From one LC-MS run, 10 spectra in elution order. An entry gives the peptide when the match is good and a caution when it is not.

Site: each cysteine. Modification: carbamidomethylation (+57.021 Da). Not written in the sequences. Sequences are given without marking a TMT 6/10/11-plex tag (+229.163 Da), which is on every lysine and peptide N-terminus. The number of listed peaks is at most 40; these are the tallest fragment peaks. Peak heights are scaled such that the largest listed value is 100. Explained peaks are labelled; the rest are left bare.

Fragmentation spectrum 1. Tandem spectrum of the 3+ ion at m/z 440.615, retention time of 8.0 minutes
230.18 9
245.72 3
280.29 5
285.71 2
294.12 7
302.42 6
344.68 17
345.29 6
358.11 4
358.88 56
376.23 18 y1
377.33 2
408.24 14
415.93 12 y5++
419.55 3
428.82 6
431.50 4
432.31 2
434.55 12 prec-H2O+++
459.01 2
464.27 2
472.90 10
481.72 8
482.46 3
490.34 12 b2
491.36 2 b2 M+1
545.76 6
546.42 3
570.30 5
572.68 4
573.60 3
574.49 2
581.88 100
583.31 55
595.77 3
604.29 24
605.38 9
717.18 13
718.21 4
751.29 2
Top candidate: M[Oxidation]ILDLLK
Reliability: 45%
Next best: M[Oxidation]LLDILK (45%)

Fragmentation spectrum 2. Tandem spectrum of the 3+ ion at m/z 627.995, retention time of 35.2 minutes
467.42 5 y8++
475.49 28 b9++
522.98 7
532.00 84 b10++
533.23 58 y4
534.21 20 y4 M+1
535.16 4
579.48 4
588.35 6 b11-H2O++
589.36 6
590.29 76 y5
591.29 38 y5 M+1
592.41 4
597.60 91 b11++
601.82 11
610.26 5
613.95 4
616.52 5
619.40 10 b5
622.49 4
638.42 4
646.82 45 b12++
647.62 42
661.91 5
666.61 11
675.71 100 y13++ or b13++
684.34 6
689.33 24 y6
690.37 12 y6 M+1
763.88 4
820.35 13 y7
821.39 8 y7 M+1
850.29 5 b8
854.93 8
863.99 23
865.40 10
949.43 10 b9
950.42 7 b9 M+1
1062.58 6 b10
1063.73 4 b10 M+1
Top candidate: GTGSSSSGVLMVGPNFR
Reliability: 99%
PTMs: only the fixed ones; Calculated monoisotopic mass: 1880.9617 Da; Bond coverage: 7 of 16

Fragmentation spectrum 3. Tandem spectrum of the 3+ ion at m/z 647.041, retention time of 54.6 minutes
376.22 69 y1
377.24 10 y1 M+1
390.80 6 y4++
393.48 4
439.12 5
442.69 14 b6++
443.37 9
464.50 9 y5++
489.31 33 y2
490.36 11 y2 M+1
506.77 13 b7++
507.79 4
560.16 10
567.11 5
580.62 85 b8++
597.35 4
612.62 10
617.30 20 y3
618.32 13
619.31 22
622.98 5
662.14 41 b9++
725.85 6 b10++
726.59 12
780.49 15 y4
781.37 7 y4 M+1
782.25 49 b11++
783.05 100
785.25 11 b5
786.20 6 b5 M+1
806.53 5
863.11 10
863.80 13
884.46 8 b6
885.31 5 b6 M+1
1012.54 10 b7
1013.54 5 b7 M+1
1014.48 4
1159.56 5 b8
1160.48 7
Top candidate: AQQLDVQFYQLK
Reliability: 99%
PTMs: only the fixed ones; Calculated monoisotopic mass: 1938.0980 Da; Bond coverage: 7 of 11

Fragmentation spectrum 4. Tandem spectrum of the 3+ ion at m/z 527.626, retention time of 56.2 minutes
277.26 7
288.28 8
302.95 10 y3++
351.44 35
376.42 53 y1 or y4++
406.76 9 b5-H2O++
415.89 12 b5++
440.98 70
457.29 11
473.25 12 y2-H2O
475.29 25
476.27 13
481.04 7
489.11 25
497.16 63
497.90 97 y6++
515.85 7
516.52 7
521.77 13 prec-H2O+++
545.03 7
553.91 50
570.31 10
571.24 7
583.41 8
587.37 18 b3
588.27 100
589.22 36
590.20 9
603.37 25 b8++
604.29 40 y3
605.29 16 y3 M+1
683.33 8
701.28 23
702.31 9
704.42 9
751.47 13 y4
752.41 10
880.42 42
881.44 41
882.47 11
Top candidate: DELDQFLDK
Reliability: 95%
PTMs: only the fixed ones; Calculated monoisotopic mass: 1579.8499 Da; Bond coverage: 4 of 8

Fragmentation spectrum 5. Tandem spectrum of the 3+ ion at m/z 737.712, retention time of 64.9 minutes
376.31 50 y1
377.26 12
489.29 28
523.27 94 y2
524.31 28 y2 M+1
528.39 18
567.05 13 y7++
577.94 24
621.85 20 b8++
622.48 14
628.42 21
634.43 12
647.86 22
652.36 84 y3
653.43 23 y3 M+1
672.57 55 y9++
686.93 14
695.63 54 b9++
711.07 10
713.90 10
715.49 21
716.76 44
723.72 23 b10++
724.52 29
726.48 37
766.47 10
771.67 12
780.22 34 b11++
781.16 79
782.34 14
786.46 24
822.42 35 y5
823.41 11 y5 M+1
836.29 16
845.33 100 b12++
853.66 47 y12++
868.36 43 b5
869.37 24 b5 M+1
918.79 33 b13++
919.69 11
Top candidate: FQEFSPNYM[Oxidation]GLEFK
Reliability: 99%
PTMs: oxidation on M9; Calculated monoisotopic mass: 2210.1124 Da; Bond coverage: 9 of 13

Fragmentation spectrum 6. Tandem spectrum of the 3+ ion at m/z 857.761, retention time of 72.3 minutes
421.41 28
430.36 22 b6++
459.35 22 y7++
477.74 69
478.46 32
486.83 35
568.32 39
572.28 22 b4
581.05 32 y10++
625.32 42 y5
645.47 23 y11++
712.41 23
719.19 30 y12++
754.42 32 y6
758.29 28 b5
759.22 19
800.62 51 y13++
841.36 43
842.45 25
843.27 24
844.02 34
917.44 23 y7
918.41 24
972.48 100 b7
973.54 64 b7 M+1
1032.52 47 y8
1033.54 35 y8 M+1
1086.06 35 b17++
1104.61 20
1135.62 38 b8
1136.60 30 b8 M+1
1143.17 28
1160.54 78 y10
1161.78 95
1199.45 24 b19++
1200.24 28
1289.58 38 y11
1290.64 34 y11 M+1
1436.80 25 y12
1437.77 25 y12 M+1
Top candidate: SPGTWTIYFEGADYESHLLR
Reliability: 99%
PTMs: only the fixed ones; Calculated monoisotopic mass: 2570.2644 Da; Bond coverage: 13 of 19

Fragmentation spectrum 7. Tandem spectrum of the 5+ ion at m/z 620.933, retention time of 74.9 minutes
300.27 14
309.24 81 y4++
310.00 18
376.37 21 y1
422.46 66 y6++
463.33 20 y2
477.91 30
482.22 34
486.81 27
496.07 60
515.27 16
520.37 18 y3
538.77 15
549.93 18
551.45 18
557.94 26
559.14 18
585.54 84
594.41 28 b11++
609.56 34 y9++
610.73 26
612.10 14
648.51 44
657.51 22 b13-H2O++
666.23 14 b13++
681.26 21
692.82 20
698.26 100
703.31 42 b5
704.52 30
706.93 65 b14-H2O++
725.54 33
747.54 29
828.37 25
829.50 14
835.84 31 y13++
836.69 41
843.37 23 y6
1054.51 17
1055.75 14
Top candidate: VVGSMPTAGSAGSVPENLNLFPEPGSK
Reliability: 90%
PTMs: only the fixed ones; Calculated monoisotopic mass: 3099.6316 Da; Bond coverage: 10 of 26

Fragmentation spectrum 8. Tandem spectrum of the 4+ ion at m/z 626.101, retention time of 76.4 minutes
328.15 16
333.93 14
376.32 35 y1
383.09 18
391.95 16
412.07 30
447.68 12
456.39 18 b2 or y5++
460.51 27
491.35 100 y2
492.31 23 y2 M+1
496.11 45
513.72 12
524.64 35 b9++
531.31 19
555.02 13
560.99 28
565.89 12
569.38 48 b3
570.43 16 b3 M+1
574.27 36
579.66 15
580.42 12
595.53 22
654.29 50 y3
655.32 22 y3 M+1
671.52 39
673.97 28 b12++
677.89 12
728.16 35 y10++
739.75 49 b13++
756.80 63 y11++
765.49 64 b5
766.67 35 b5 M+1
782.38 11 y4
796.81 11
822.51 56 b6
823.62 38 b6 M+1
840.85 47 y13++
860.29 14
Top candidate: LILPVGPAGGNQMLEQYDK
Reliability: 99%
PTMs: only the fixed ones; Calculated monoisotopic mass: 2500.3765 Da; Bond coverage: 11 of 18

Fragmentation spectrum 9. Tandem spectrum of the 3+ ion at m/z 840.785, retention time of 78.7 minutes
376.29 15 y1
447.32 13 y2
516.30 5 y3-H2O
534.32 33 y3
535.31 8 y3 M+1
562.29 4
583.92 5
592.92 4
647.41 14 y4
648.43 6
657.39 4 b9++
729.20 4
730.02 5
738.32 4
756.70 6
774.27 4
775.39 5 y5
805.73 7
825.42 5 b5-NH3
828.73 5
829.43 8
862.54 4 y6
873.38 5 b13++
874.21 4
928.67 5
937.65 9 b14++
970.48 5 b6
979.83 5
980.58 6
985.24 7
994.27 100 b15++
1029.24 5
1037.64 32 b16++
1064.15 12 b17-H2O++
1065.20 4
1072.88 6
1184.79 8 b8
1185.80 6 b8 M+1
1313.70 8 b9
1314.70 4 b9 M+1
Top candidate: LEQEIQTLESEESQISAK
Reliability: 99%
PTMs: only the fixed ones; Calculated monoisotopic mass: 2519.3372 Da; Bond coverage: 9 of 17

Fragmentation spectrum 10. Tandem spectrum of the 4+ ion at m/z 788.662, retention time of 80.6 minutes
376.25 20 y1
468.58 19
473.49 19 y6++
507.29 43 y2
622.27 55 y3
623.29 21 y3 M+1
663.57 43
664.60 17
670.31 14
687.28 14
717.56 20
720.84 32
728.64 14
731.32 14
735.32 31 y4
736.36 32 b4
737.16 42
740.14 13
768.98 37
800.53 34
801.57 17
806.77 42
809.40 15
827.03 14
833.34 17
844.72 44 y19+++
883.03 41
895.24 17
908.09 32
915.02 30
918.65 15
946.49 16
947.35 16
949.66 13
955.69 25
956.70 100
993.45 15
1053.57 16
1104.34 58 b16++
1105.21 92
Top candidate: YEVDQALNYFQNVHQQPLLDMK
Reliability: 90%
PTMs: only the fixed ones; Calculated monoisotopic mass: 3150.6214 Da; Bond coverage: 7 of 21

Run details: The sample analysed here came from Homo sapiens. The study maps proteins near the angiotensin II type 1 receptor (AT1R) after stimulation with six ligands of different bias (full agonist, partial agonist, G protein-biased and beta-arrestin-biased agonists) at 90 s, 10 min and 60 min, using APEX peroxidase proximity labeling in receptor-overexpressing cells. Biotinylated proteins were enriched and quantified by multiplexed TMT proteomics, with four independent experiments per time point. Doxycycline-induced AT1R-APEX cells, biotin-phenol/H2O2 labeling, TCA precipitation, streptavidin enrichment, LysC/trypsin on-bead digestion, SL-TMT labeling and pooling, Sep-Pak C18; Orbitrap Fusion / Fusion Lumos LC-MS/MS. The sample: material: cells (streptavidin-enriched proximity-labeled proteins); genotype: doxycycline-inducible AT1R-APEX overexpression; extract: biotin-streptavidin enrichment; method: TMT multiplexed labeling, Orbitrap. The proteins had been digested by trypsin. Fragmentation used: CID. Low-resolution MS/MS; allow 0.5 m/z on fragment masses.